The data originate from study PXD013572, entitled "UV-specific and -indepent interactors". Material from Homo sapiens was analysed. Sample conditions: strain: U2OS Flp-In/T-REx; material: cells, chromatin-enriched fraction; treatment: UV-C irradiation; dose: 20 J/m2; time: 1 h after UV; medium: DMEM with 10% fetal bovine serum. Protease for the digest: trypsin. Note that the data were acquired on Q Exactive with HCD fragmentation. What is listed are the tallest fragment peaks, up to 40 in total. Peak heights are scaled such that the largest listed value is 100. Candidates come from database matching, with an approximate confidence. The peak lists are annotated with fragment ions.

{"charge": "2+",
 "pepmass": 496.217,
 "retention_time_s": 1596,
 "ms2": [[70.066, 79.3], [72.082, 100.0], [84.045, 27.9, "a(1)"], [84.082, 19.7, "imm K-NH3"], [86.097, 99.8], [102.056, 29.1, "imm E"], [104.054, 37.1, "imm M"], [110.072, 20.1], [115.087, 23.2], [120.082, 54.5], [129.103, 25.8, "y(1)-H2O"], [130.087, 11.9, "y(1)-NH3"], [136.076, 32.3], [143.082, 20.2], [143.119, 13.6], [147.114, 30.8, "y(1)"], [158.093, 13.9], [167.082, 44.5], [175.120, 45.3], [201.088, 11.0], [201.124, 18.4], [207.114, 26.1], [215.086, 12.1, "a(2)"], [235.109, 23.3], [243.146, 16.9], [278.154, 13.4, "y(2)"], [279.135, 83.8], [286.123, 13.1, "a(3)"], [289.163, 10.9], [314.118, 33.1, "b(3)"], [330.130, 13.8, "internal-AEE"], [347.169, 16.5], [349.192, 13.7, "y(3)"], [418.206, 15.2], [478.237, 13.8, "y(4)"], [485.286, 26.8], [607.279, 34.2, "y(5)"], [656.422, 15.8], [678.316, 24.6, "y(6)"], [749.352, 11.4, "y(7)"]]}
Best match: [-17.0265]-QMAAEEAMK, 0.99
Modified residues: cyclisation to pyroglutamate on the N-terminus | Share of listed intensity explained: 31% | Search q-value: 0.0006 | From protein: Double-stranded RNA-specific adenosine deaminase (ADAR, P55265) | Position in protein: 670-678 | Species: Homo sapiens | Measured neutral mass: 990.419 Da